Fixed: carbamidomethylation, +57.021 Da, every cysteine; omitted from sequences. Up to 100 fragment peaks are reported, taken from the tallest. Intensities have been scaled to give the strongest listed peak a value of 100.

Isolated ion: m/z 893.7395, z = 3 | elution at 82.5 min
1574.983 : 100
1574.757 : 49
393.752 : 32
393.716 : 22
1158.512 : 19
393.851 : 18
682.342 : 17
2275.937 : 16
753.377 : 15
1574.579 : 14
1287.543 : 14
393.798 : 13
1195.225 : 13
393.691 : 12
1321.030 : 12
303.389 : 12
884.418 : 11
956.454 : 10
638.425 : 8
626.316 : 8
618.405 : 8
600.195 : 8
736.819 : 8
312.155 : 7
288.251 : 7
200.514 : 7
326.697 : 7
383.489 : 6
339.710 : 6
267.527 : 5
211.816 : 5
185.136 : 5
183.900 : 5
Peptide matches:
1) ESISYLQSLDAWESDAMAGYDTVK - low
Neutral mass: 2678.197 Da
Peak annotations:
682.342 y6
753.377 y7
884.418 y8
736.819 y13^2
312.155 b3-18

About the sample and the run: Species: Schistosoma mansoni. The peptides result from digestion with trypsin. Data were collected on Q Exactive HF.